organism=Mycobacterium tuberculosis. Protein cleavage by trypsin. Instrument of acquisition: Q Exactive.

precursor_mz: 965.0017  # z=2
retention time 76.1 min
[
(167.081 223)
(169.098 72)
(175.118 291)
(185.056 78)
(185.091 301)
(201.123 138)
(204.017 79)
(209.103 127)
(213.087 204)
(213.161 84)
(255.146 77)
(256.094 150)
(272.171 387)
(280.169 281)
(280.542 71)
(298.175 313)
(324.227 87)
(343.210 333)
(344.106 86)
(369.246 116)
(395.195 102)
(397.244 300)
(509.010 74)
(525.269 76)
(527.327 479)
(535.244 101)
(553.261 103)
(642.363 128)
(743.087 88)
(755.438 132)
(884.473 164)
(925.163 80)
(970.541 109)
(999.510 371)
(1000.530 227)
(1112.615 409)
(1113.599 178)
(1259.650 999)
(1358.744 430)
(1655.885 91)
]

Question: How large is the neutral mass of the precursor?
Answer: 1927.989 Da, the result of (m/z minus 1.00728) times 2.

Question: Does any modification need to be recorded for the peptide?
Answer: No, none.

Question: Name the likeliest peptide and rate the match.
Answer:
* DSAPSLVFLDELDALAPR	99%

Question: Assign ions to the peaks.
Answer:
167.081 → internal-PS-H2O
169.098 → internal-AP
175.118 → y1
185.056 → b2-H2O
185.091 → internal-PS
201.123 → internal-SL
213.161 → internal-LV
255.146 → y2-NH3
256.094 → b3-H2O
272.171 → y2
298.175 → internal-PSL
343.210 → y3
397.244 → internal-PSLV
527.327 → y5
553.261 → b6-H2O
642.363 → y6
755.438 → y7
884.473 → y8
999.510 → y9
1112.615 → y10
1259.650 → y11
1358.744 → y12
1655.885 → y15